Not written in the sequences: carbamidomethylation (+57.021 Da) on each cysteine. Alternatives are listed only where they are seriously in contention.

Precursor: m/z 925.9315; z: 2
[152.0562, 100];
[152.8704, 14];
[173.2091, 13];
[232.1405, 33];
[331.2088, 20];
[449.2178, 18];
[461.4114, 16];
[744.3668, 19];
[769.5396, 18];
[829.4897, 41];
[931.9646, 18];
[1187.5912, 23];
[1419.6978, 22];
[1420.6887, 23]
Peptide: SGDTATMNEDGTINIVGR
Certainty: fairly confident
PTMs: none
Formula: C73H123N23O31S
Mass error: +0.5 ppm
Explained intensity: 37%
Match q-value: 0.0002
Stretches of unproven order: S1-A5, T6-M7, N8-D10, G11-I15, G17-R18
Assigned peaks:
- 232.14: y2
- 331.21: y3
- 829.49: y8
- 1187.59: y11
- 1419.70: y13

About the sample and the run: organism=Caenorhabditis elegans. The sample: material: whole worm lysate, RNA bait pulldown; time: gravid adult; medium: NGM plates with E. coli HB101. Enzyme: trypsin. Data acquired on Q Exactive. The peak lists were processed by MaxQuant, which moves fragments of known charge to their 1+ m/z.